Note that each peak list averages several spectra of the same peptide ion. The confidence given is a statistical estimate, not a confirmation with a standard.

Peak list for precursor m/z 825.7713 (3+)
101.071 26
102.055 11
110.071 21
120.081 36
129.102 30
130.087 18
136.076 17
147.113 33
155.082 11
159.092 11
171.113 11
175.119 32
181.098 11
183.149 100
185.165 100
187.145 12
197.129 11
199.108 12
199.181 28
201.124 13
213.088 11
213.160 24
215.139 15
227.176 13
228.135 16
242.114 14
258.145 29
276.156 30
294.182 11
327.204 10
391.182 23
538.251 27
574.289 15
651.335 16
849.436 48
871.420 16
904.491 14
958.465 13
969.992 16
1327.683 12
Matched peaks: {"y1": 147.113, "y2": 276.156, "y3": 391.182, "y4": 538.251, "y5": 651.335, "y7": 849.436, "y11": 1327.683, "y17++": 969.992, "b2": 213.160, "y1-H2O": 129.102, "y1-NH3": 130.087, "y2-H2O": 258.145, "a2": 185.165, "int. PT-CO": 171.113, "int. PT-H2O": 181.098, "int. TL-CO": 187.145, "int. TL-H2O": 197.129, "int. PT": 199.108, "int. PD": 213.088, "int. TL": 215.139, "int. LN": 228.135, "int. PTLFD": 574.289, "Imm-Q": 101.071, "Imm-E": 102.055, "Imm-F": 120.081}
ID: VIPLNPDGTLQLETLPTLFDEK with a sodium ion in place of a proton (+21.982 Da); the site is not settled, highly likely, 90%
Protein match: Cysteine desulfurase (sufS, P77444)
Position in protein: 143-164

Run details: The biological material was derived from Escherichia coli. The experiment used HCD for fragmentation.